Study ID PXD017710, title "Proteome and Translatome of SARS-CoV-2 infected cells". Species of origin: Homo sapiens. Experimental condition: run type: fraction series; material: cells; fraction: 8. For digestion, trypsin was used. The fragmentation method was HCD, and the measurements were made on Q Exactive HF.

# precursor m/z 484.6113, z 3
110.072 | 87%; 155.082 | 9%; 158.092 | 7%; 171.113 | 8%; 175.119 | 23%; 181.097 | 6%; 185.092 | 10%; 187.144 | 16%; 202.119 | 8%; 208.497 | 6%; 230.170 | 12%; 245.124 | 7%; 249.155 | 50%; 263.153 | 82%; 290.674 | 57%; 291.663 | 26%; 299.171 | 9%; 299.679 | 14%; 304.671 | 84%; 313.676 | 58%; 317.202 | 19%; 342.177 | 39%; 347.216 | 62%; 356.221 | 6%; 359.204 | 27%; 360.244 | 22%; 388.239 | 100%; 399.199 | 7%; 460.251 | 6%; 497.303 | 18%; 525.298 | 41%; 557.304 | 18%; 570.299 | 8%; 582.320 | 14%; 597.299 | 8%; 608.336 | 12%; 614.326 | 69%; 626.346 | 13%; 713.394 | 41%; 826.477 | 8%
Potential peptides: {"[+229.1629]-SAHTLVGPTPSR": 0.99}
Precursor mass error: +1.8 ppm; Intensity explained: 73%; Bond coverage: 10 of 11; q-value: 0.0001; Protein match: Isoform 3 of Treacle protein (TCOF1, Q13428-3); Position in protein: 1168-1179; Taxon: Homo sapiens; Order not shown by the fragments: P10-S11
Fragment ions: 110.072 -> imm(H) | 155.082 -> GP internal | 158.092 -> y1-NH3 | 175.119 -> y1 | 185.092 -> PS internal | 230.170 -> intact tag | 245.124 -> y2-NH3 | 263.153 -> b3++ | 304.671 -> b4-H2O++ | 313.676 -> b4++ | 317.202 -> b1 | 342.177 -> y3-NH3 | 359.204 -> y3 | 360.244 -> a2 | 388.239 -> b2 | 460.251 -> y4 | 497.303 -> a3 | 525.298 -> b3 | 557.304 -> y5 | 597.299 -> y6-NH3 | 608.336 -> b4-H2O | 614.326 -> y6 | 626.346 -> b4 | 713.394 -> y7 | 826.477 -> y8